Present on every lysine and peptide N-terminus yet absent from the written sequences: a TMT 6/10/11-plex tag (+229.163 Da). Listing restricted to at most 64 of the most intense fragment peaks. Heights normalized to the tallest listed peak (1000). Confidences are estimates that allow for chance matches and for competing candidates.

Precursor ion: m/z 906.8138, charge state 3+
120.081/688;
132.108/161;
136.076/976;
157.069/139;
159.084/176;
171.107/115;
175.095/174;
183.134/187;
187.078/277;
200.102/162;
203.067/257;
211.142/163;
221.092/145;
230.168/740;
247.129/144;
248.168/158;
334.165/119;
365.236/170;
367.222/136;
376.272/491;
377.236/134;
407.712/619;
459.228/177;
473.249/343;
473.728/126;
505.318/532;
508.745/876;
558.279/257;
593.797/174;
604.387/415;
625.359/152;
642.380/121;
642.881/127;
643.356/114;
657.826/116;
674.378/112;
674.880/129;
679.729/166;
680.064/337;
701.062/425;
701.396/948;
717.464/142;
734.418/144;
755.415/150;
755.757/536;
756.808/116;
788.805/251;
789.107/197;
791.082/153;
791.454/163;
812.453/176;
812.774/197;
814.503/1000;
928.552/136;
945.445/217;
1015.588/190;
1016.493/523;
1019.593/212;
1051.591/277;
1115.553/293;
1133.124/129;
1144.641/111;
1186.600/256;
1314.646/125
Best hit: HFENGMAVAQFLESNPLVEK - 99%
Explained intensity: 48% | Cleavages seen: 16 of 19 | Order not shown by the fragments: F2-E3, N4-G5, F11-L12
Fragment annotation: 814.50 y5, 508.75 b7^2, 230.17 whole tag, 120.08 imm F, 407.71 b5^2, 505.32 y2, 1016.49 b7, 376.27 y1, 604.39 y3, 1115.55 b8, 558.28 b8^2, 1186.60 b9, 945.45 b6, 1015.59 y7, 593.80 b9^2, 211.14 int. PL, 200.10 int. AQ, 717.46 y4, 367.22 b1, 928.55 y6, 1314.65 b10, 657.83 b10^2, 643.36 b3, 1144.64 y8

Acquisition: The material is from Equus caballus. Sample details: strain: Warmblood; material: gluteus medius muscle; mixed groups: myofibrillar myopathy and control horses in one TMT10 set; extract: RIPA buffer protein extract, tryptic peptides. Cleaved with trypsin. The experiment used Q Exactive HF as its mass spectrometer.